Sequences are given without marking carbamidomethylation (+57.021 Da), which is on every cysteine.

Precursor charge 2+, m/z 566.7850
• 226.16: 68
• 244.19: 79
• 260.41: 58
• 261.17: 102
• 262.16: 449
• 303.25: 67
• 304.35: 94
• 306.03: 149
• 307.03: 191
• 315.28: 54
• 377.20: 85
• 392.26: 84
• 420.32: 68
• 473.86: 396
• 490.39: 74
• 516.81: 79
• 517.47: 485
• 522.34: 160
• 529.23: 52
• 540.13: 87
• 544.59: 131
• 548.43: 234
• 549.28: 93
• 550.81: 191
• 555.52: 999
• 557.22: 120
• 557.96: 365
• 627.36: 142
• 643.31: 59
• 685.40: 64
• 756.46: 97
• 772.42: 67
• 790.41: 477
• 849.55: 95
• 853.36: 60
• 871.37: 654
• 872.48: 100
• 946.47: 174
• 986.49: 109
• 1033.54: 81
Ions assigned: 262.16: y2 +DK | 377.20: y3 +D | 490.39: y4 +L | 627.36: y5 +H | 790.41: y6 +Y | 946.47: y8 +GV | 473.86: y8^2 | 1033.54: y9 +S | 517.47: y9^2 | 643.31: b6 | 756.46: b7 +L | 871.37: b8 +D | 986.49: b9 +D | 772.42: y6-18 | 226.16: b3-18 | 853.36: b8-18 | 315.28: a4 | 557.96: parent-18^2
Sequences that fit:
1. VSGVYHLDDK (0.99)
Formula: C50H77N13O17
Theoretical neutral mass: 1131.5560 Da
Precursor error: -0.5 ppm
Matched intensity: 54%
Backbone bonds with an ion: 8 of 9
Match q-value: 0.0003
Precursor neutral mass: 1131.555 Da
Order not fixed by the main ion series: G3-V4

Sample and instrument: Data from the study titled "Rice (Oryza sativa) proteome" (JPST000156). Species sampled: Oryza sativa. Peptides were generated by digestion with trypsin. Acquisition instrument: LTQ Orbitrap. Fragment masses are of low resolution, good to about 0.5 m/z.